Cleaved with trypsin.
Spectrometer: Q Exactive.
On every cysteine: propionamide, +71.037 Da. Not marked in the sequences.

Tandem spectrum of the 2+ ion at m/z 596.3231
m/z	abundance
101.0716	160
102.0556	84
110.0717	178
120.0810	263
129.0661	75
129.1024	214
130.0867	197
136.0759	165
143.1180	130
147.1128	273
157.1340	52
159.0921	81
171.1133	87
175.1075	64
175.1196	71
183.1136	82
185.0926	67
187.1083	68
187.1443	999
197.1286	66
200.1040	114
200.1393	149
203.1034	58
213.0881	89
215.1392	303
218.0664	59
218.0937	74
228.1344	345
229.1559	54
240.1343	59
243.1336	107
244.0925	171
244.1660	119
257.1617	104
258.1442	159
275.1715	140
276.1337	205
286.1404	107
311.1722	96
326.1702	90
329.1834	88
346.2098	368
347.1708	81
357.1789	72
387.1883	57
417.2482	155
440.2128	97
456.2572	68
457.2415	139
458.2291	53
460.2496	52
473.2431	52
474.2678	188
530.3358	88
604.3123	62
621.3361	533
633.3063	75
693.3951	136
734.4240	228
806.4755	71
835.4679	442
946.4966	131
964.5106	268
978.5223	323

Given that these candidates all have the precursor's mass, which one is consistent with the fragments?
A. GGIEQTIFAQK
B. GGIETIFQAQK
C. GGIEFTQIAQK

B; GGIETIFQAQK.

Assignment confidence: confident, 99%
Ions assigned: 101.0716: immonium Q, 102.0556: immonium E, 120.0810: immonium F, 129.1024: y1-H2O, 130.0867: y1-NH3, 143.1180: internal GI-CO, 147.1128: y1, 171.1133: internal GI, 200.1040: internal QA, 200.1393: a3, 228.1344: b3, 243.1336: internal IE, 257.1617: y2-H2O, 258.1442: y2-NH3, 275.1715: y2, 276.1337: internal FQ, 311.1722: y5^2+, 329.1834: y3-NH3, 346.2098: y3, 347.1708: internal FQA, 357.1789: b4, 440.2128: b5-H2O, 456.2572: y4-H2O, 457.2415: y4-NH3, 458.2291: b5, 474.2678: y4, 604.3123: y5-NH3, 621.3361: y5, 734.4240: y6, 835.4679: y7, 946.4966: y8-H2O, 964.5106: y8
Probably co-isolated: TLGDIYLGNVK, charge 2, m/z 596.83; its peaks: 215.1392: b2, 387.1883: b4, 417.2482: y4, 693.3951: y6, 806.4755: y7, 978.5223: y9